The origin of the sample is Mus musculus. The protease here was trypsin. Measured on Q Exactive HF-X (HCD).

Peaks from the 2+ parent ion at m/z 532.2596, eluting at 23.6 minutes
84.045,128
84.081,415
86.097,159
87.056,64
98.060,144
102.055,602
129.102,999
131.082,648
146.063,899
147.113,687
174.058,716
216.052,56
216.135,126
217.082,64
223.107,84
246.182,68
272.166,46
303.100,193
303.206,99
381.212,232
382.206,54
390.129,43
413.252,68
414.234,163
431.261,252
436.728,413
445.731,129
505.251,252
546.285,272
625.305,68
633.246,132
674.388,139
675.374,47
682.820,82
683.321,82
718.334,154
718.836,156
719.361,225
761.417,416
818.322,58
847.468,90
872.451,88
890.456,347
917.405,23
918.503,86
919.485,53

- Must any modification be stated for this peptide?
  Yes. Mods: acetylation on the N-terminus.

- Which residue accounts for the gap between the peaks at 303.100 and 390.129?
  A residue mass of 87.032, that of serine (S), matches the observed gap of 87.029.

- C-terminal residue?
  Lysine, symbol K.

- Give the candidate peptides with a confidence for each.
  (ac)-MESKDQGVK [99%]

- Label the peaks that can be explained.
  y(1) (147.113), y(2) (246.182), y(3) (303.206), y(4) (431.261), y(4)++ (216.135), y(5) (546.285), y(6) (674.388), y(7) (761.417), y(7)++ (381.212), y(8) (890.456), y(8)++ (445.731), b(1) (174.058), b(2) (303.100), b(3) (390.129), b(5) (633.246), b(8) (917.405), y(1)-H2O (129.102), y(4)-H2O (413.252), y(4)-NH3 (414.234), y(8)-H2O (872.451), y(8)-H2O++ (436.728), a(1) (146.063), ES internal (217.082), imm. E-H2O (84.045), imm. K-NH3 (84.081), imm. E (102.055)

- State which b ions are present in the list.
  b1, b2, b3, b5 and b8.

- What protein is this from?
  Protein BEX1 (Bex1, Q9R224), residues 1 to 9.

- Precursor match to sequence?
  The calculated m/z comes out at 532.2581, for an error of +2.9 ppm.

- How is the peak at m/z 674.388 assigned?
  The signal at m/z 674.388 corresponds to y(6), namely the last 6 residues (KDQGVK), charge 1+.